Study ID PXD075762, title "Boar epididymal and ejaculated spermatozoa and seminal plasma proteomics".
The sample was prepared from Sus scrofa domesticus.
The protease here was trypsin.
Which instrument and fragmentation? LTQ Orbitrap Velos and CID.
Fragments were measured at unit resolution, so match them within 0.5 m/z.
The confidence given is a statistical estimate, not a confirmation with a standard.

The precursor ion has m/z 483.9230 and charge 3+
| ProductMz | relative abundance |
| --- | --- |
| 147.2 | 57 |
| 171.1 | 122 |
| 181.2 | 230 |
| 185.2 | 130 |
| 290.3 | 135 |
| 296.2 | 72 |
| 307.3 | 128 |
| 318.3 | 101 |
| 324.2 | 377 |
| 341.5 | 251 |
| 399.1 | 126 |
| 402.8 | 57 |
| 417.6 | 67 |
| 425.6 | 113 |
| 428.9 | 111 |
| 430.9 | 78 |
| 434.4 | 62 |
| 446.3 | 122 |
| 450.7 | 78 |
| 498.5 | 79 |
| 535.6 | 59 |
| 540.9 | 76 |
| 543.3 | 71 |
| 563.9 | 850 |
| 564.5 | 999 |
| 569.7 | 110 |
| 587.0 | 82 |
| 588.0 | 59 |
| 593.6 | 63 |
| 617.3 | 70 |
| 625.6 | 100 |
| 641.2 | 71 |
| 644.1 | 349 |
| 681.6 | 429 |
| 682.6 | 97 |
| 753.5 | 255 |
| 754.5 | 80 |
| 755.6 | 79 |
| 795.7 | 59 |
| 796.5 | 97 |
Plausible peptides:
  YC[Carbamidomethyl]GPYKPPNILK 99%
Elemental formula: C68H104N16O17S | Theoretical neutral mass: 1448.7486 Da | Precursor mass error: -1.0 ppm | Share of listed intensity explained: 41% | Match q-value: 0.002 | Order not shown by the fragments: P4-Y5, P7-L11
Peaks accounted for: 147.2 is y1, 296.2 is a2, 324.2 is b2, 341.5 is y6²⁺, 535.6 is y9²⁺, 563.9 is y10²⁺, 587.0 is b10-H2O²⁺, 641.2 is b5, 644.1 is y11²⁺, 681.6 is y6, 682.6 is y6 M+1